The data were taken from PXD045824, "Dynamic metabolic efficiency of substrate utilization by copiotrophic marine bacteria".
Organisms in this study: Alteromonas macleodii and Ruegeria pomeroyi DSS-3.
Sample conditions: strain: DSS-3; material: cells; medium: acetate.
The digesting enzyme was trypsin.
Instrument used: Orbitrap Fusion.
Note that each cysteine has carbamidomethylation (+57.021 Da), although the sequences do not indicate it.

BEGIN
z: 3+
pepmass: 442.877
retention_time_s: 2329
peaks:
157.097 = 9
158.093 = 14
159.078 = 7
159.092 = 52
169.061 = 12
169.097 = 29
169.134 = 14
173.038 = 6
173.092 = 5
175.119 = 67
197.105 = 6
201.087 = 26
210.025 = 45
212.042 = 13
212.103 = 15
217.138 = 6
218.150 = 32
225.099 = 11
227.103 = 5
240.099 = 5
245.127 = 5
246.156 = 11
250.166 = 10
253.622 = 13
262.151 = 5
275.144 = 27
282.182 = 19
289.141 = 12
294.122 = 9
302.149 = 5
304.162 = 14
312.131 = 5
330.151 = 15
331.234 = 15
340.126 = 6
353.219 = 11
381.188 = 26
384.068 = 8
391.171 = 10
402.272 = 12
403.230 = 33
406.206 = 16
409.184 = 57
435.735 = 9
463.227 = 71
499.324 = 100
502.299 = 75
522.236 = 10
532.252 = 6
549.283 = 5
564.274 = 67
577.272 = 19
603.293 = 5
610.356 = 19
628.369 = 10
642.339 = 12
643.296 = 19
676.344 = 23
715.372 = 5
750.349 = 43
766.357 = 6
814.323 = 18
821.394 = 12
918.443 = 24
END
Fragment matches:
mz,ion
175.119,y1
262.151,y2
406.206,y4
463.227,y5
564.274,y6
750.349,y7
821.394,y8
918.443,y9
409.184,b4
253.622,b5²⁺
577.272,b6
289.141,b6²⁺
158.093,y1-NH3
245.127,y2-NH3
391.171,b4-H2O
157.097,a2
381.188,a4
549.283,a6
294.122,internal-SSH-H2O
312.131,internal-SSH
159.092,Imm-W
Potential peptides:
#1 PSSHPAWTGGSSR [very high, 99%]
Explained intensity: 42% | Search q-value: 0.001 | Taxon: Ruegeria pomeroyi | Cleavage: one end was not made by the enzyme | Stretches of unproven order: P1-H4, G10-S11